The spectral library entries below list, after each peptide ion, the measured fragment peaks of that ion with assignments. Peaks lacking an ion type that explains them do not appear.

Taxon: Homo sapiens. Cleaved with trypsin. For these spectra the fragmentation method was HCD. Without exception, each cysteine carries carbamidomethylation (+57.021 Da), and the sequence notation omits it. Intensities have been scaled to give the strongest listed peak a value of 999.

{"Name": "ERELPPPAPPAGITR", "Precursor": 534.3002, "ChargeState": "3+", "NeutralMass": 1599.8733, "peaks": [[175.12, 173, "y1"], [195.11, 32, "internal PP"], [307.68, 43, "y6^2+"], [313.17, 78, "b5^2+"], [356.21, 241, "y7^2+"], [361.70, 53, "b6^2+"], [415.20, 46, "b3"], [446.27, 67, "y4"], [510.27, 50, "b4-18"], [517.31, 77, "y5"], [528.28, 309, "b4"], [614.36, 728, "y6"], [711.42, 876, "y7"], [782.46, 70, "y8"], [862.48, 101, "y9-17"], [879.51, 232, "y9"], [890.48, 999, "b8"]]}
Conf.: 99%

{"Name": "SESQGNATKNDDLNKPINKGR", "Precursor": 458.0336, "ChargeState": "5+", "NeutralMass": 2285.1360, "peaks": [[189.09, 962, "a2"], [199.07, 139, "b2-18"], [216.10, 357, "internal SQ"], [217.08, 592, "b2"], [232.14, 92, "y2"], [342.71, 269, "y6^2+"], [347.22, 66, "y9^3+"], [406.76, 84, "y7^2+"], [454.63, 115, "precursor-17^5+"], [463.78, 214, "y8^2+"], [474.28, 159, "y4"], [504.62, 155, "y13^3+"], [520.32, 255, "y9^2+"], [538.30, 148, "y14^3+"], [561.98, 232, "y15^3+"], [577.84, 128, "y10^2+"], [587.36, 74, "y5"], [599.99, 84, "y16^3+"], [600.33, 108, "y16^3+ isotope"], [619.00, 999, "y17^3+"], [635.35, 100, "y11^2+"], [683.86, 66, "y12-17^2+"], [684.42, 887, "y6"], [692.37, 249, "y12^2+"], [756.42, 82, "y13^2+"]]}
Conf.: 99%